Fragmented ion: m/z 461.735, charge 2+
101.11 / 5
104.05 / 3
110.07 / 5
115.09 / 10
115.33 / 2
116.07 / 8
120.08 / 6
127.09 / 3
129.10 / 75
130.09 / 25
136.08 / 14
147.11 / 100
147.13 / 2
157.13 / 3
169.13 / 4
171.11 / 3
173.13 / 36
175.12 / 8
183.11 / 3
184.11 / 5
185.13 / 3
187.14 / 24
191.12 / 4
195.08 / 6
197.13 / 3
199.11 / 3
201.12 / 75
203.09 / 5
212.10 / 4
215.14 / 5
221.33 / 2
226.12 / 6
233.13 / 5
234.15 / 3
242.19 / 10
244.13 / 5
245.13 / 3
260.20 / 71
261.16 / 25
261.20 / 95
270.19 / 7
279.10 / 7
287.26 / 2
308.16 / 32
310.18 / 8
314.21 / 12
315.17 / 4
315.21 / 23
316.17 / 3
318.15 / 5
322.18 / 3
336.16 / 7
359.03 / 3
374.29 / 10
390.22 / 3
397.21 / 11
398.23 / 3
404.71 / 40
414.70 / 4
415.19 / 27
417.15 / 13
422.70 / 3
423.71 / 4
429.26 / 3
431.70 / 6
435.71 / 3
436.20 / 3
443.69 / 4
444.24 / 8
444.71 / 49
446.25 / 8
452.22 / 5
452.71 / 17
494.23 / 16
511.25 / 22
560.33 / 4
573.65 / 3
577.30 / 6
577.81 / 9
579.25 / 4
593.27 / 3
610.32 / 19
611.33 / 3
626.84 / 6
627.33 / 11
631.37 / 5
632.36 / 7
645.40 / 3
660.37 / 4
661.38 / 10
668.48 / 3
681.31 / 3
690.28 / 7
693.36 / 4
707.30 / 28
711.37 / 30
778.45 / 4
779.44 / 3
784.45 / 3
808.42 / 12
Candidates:
1. NPTVNSYK 99%
Backbone bonds with an ion: 7 of 7; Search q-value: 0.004; From protein: Glutamine synthetase (glnA, O59648); Location: 293-300; Taxon: Methanococcus maripaludis; Neutral mass: 921.455 Da; Peptide ends: one end was not made by the enzyme
Fragment annotation: 147.11 y1; 310.18 y2; 397.21 y3; 511.25 y4; 610.32 y5; 711.37 y6; 808.42 y7; 404.71 y7++; 212.10 b2; 129.10 y1-H2O; 130.09 y1-NH3; 494.23 y4-NH3; 693.36 y6-H2O; 195.08 b2-NH3; 184.11 a2; 315.17 internal-TVN; 101.11 imm K; 136.08 imm Y

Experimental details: Organisms in this study: Nitratidesulfovibrio vulgaris str. Hildenborough and Methanococcus maripaludis S2. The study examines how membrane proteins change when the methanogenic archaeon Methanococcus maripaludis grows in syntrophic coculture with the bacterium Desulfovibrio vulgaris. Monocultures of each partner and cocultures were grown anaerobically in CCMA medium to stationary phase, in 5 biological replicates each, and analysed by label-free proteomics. Protease used: trypsin. Instrument: Orbitrap Exploris 480 (fragmentation by HCD).